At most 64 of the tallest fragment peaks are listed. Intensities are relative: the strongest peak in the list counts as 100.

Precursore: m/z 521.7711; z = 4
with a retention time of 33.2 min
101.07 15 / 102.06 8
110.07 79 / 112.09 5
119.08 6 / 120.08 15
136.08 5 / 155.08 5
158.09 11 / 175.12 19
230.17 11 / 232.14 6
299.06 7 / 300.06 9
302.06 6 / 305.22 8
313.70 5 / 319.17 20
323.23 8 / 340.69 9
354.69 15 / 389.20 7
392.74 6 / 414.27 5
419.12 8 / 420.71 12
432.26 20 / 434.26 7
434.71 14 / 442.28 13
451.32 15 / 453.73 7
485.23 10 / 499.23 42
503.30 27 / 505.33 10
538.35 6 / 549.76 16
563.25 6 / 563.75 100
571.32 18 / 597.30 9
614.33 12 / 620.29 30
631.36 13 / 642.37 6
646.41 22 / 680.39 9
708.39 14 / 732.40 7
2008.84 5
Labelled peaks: y1 175.12, y2 232.14, y3 319.17, y4 432.26, y5 503.30, y6 631.36, y7 732.40, b1 442.28, b2 571.32, b3 708.39, b3²⁺ 354.69, b4²⁺ 434.71, b5²⁺ 499.23, b6²⁺ 563.75, b7²⁺ 620.29, b9³⁺ 485.23, y1-NH3 158.09, y6-NH3 614.33, a1 414.27, a3 680.39, Q immonium 101.07, E immonium 102.06, H immonium 110.07, R-NH3 immonium 112.09, whole tag 305.22
Possible identities: {"(tmtpro)-HEHC(cam)EELLTQALSGR": 0.99}
Monoisotopic mass: 2083.0441 Da | Error: +5.4 ppm | Bonds covered: 14 of 14 | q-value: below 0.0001 | From protein: Arf-GAP with SH3 domain, ANK repeat and PH domain-containing protein 2 (Asap2, Q7SIG6) | Order not fixed by the main ion series: none

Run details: The sample was sourced from Mus musculus. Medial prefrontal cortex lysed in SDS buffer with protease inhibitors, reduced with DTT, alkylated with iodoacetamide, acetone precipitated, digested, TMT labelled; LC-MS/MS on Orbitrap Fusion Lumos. Sample details: material: medial prefrontal cortex. The proteins underwent trypsin digestion. Instrument = Orbitrap Fusion Lumos.